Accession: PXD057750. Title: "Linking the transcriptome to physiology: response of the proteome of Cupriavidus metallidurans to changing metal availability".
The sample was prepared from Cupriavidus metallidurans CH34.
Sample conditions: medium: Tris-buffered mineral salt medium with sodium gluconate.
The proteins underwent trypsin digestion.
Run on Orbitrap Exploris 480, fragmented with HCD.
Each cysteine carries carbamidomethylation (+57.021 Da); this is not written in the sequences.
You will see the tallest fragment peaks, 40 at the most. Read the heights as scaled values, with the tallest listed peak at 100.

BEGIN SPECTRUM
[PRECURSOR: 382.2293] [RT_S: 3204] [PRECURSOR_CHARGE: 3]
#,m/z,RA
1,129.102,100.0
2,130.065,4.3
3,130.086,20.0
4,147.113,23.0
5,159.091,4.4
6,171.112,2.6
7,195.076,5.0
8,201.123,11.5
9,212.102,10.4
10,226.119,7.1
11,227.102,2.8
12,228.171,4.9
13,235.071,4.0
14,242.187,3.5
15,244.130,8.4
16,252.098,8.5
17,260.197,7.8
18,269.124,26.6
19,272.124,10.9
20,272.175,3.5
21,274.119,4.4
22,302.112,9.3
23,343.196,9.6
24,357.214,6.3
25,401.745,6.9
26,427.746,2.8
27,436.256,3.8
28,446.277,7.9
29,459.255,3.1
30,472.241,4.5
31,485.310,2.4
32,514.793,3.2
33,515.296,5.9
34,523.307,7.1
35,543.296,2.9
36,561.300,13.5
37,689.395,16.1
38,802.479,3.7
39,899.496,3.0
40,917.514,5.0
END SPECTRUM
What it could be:
1. VKDIKDWLK (confident)
PTMs: none
Elemental formula: C54H89N13O14
Precursor error: +0.8 ppm
Explained intensity: 66%
Cleavages seen: 8 of 8
Protein: Polyribonucleotide nucleotidyltransferase (pnp, Q1LPW7)
Position in protein: 661-669
Organism: Cupriavidus metallidurans
Observed mass: 1143.666 Da
Ion assignments: 147.113 [y1], 260.197 [y2], 446.277 [y3], 561.300 [y4], 689.395 [y5], 802.479 [y6], 401.745 [y6^2], 917.514 [y7], 459.255 [y7^2], 523.307 [y8^2], 228.171 [b2], 343.196 [b3], 129.102 [y1-H2O], 130.086 [y1-NH3], 242.187 [y2-H2O], 543.296 [y4-H2O], 899.496 [y7-H2O], 514.793 [y8-NH3^2], 357.214 [int. KDI], 472.241 [int. DIKD], 485.310 [int. KDIK], 159.091 [W immonium]